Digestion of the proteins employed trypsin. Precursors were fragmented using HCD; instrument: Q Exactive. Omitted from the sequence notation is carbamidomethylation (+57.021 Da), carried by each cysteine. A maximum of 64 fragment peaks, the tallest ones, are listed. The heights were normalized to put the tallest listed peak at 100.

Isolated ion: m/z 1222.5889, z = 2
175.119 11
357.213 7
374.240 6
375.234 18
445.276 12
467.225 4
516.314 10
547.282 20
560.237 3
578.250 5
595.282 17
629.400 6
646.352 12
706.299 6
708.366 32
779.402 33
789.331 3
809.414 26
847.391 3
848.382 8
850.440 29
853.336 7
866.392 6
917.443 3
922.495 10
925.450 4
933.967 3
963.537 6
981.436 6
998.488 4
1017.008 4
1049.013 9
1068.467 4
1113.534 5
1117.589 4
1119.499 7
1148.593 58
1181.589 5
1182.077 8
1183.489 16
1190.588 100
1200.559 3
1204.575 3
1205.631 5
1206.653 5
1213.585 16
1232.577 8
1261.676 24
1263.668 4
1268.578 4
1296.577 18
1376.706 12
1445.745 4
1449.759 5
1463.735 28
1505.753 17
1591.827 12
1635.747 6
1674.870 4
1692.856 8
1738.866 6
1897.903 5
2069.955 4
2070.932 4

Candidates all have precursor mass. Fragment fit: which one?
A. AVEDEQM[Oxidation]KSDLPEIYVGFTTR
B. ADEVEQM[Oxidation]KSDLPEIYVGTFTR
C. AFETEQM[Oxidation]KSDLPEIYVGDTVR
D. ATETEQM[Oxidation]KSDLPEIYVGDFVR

C

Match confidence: 0.99
Ions assigned:
- y1, 175.119
- y3, 375.234
- y5, 547.282
- y6, 646.352
- y7, 809.414
- y8, 922.495
- y10, 1148.593
- y11, 1261.676
- y12, 1376.706
- y13, 1463.735
- y14, 1591.827
- y15, 1738.866
- y16++, 933.967
- y17++, 998.488
- y18++, 1049.013
- y19++, 1113.534
- b5, 578.250
- b6, 706.299
- b7, 853.336
- b8, 981.436
- b9, 1068.467
- b10, 1183.489
- b11, 1296.577
- b14, 1635.747
- b16, 1897.903
- y15-CH4SO, 1674.870
- y16-NH3++, 925.450
- y18-CH4SO++, 1017.008
- b5-H2O, 560.237
- b10-CH4SO, 1119.499
- b11-CH4SO, 1232.577
- a11, 1268.578
- precursor-CH4SO++, 1190.588
- precursor-H2O++, 1213.585